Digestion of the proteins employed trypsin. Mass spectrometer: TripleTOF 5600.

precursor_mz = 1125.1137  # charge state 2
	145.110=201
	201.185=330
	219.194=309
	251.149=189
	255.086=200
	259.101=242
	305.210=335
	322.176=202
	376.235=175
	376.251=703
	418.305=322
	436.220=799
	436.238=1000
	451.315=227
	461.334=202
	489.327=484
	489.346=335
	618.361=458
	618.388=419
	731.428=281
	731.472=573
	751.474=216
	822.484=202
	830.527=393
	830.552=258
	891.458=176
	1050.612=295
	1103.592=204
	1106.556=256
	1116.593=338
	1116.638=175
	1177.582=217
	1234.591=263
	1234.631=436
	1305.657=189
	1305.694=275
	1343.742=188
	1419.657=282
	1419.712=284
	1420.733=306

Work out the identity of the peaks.
| m/z | ion |
|---|---|
| 436.238 | y4 |
| 376.251 | b1 |
| 731.472 | b4 |
| 489.327 | b2 |
| 1234.631 | y12 |
| 618.388 | b3 |
| 830.527 | b5 |
| 1116.593 | prec-17^2 |
| 305.210 | whole tag |
| 1420.733 | y14 13C |
| 1419.712 | y14 |
| 1106.556 | y10 |
| 1177.582 | y11 |
| 322.176 | y2 |
| 461.334 | a2 |
| 1305.657 | y13 |
| 891.458 | y8 |

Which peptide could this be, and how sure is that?
(+304.21)-ALELVNAGATNLINDGGFR 99%